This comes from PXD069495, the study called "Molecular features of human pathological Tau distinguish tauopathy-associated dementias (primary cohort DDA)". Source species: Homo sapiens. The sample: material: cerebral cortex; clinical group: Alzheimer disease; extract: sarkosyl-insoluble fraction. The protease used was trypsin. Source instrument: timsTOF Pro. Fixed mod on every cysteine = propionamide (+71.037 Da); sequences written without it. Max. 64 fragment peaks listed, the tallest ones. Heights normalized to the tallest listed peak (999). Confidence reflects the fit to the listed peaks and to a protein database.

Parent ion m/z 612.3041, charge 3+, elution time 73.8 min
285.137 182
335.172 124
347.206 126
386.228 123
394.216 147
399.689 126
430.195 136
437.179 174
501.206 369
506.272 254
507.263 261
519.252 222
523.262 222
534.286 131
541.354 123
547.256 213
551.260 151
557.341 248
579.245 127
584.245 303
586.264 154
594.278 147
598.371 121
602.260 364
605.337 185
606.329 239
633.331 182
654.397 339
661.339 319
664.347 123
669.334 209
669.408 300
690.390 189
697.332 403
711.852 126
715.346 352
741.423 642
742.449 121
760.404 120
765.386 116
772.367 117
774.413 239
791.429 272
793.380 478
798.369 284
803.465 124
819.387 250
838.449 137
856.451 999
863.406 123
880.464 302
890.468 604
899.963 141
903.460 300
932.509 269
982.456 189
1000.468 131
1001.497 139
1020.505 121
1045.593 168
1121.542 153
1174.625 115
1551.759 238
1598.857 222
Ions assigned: 890.468: y8; 697.332: b6-H2O; 501.206: b4; 602.260: b5; 715.346: b6; 584.245: b5-H2O; 506.272: y4; 605.337: y5; 285.137: b2; 1001.497: y9-H2O
Suggested sequence: FHSETLTEGDLVDLMK
Probability correct: 90%
Calculated monoisotopic mass: 1833.8819 Da | Error: +4.7 ppm | Matched intensity: 22% | Bond coverage: 7 of 15 | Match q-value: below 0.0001